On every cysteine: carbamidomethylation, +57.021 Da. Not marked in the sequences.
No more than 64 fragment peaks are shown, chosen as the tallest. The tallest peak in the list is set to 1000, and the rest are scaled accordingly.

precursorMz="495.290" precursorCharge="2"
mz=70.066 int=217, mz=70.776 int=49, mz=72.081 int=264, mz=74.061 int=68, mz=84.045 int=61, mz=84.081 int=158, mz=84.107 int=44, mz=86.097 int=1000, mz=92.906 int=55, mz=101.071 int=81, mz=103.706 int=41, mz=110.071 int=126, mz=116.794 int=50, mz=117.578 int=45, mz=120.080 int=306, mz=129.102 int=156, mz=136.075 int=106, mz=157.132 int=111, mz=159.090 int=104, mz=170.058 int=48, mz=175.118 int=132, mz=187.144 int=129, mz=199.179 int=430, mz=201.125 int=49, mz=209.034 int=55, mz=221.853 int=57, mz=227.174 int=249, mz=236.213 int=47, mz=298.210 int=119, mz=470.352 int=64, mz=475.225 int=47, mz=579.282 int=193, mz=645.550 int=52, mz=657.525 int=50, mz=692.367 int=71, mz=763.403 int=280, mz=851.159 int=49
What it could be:
  LLAIGAFER (99%)
Mods: none; Calculated monoisotopic mass: 988.5706 Da; Intensity explained: 55%; Cleavages seen: 4 of 8; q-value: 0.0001; From protein: tRNA pseudouridine synthase B (truB, A0A0K2GIZ8); Protein positions: 298-306; Measured neutral mass: 988.565 Da; Order not fixed by the main ion series: G5-E8
Identified fragments:
mz=70.066 int=217 ?, mz=70.776 int=49 ?, mz=72.081 int=264 ?, mz=74.061 int=68 ?, mz=84.045 int=61 immonium E-H2O, mz=84.081 int=158 ?, mz=84.107 int=44 ?, mz=86.097 int=1000 immonium L/I, mz=92.906 int=55 ?, mz=101.071 int=81 ?, mz=103.706 int=41 ?, mz=110.071 int=126 ?, mz=116.794 int=50 ?, mz=117.578 int=45 ?, mz=120.080 int=306 immonium F, mz=129.102 int=156 ?, mz=136.075 int=106 ?, mz=157.132 int=111 ?, mz=159.090 int=104 ?, mz=170.058 int=48 ?, mz=175.118 int=132 y1, mz=187.144 int=129 ?, mz=199.179 int=430 a2, mz=201.125 int=49 ?, mz=209.034 int=55 ?, mz=221.853 int=57 ?, mz=227.174 int=249 b2, mz=236.213 int=47 ?, mz=298.210 int=119 b3, mz=470.352 int=64 ?, mz=475.225 int=47 ?, mz=579.282 int=193 y5, mz=645.550 int=52 ?, mz=657.525 int=50 ?, mz=692.367 int=71 y6, mz=763.403 int=280 y7, mz=851.159 int=49 ?

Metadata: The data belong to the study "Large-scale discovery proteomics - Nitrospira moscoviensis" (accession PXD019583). Derived from Nitrospira moscoviensis. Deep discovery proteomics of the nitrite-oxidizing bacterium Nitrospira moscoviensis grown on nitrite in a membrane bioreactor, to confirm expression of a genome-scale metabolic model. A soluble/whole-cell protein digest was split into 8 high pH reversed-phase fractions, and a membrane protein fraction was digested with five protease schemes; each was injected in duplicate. Recorded for this sample: run type: fraction series; strain: M-1; genome: NZ_CP011801.1; material: cells; medium: NOB mineral salts medium with nitrite; setting: membrane bioreactor, steady state; extract: soluble protein fraction, high pH reversed-phase fractionated; fraction: high pH fraction 7. The peptides come from proteins digested with trypsin. Source instrument: Q Exactive.